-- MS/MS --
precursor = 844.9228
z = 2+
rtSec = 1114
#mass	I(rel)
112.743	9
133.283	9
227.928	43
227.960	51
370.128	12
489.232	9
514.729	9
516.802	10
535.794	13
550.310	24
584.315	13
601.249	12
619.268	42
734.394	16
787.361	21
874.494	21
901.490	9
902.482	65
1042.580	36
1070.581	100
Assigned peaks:
619.268,y(8)
787.361,y(10) +PA
550.310,b(5)
734.394,b(7) +PS
902.482,b(9) +PA
1070.581,b(11) +PA
535.794,b(11)++
584.315,b(12)++ +P
601.249,y(8)-H2O
874.494,a(9)
1042.580,a(11)
Call: RPPAQPSPAPAPASSGSGG, fairly high, 90%
PTMs: none | Matched intensity: 69% | Bond coverage: 5 of 18 | Taxon: Heterocephalus glaber | Precursor neutral mass: 1687.831 Da | Termini: one end was not made by the enzyme | Order not fixed by the main ion series: R1-Q5, P6-S7, P8-A9, P10-A11, A13-G19

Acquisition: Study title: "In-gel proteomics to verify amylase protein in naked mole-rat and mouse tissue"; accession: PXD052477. Species listed for the study: Mus musculus and Heterocephalus glaber. The sample: extract: in-gel tryptic digest. The peptides result from digestion with trypsin. Acquisition: HCD on Orbitrap Exploris 480.